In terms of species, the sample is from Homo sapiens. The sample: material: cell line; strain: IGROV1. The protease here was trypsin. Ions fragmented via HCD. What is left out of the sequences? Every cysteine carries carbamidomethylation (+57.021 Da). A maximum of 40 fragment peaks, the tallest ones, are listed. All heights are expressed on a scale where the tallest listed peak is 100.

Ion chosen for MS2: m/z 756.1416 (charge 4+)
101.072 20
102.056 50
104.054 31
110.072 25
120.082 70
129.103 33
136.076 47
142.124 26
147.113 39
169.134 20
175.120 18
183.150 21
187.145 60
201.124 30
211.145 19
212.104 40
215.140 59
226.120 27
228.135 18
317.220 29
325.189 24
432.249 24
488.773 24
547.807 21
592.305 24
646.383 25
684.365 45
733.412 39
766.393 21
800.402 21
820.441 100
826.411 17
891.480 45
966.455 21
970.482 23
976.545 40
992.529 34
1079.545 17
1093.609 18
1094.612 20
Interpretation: LTPNLQYIVMHSIAMTSETASSTIDGLK, probability 0.90
Mods: none; Chemical formula: C131H217N33O44S2; Theoretical neutral mass: 3020.5199 Da; Mass error: +5.8 ppm; Backbone bonds with an ion: 9 of 27; Precursor neutral mass: 3020.537 Da; Residues the ladder does not order: L1-T2, P3-E18, T23-I24, G26-L27
Fragment annotation: 101.072 [immonium Q], 102.056 [immonium E], 104.054 [immonium M], 110.072 [immonium H], 129.103 [y1-H2O], 136.076 [immonium Y], 147.113 [y1], 187.145 [a2], 201.124 [internal SI], 212.104 [internal PN], 215.140 [b2], 228.135 [internal NL], 317.220 [y3], 325.189 [internal PNL], 432.249 [y4], 646.383 [y6], 733.412 [y7], 820.441 [y8], 891.480 [y9], 992.529 [y10]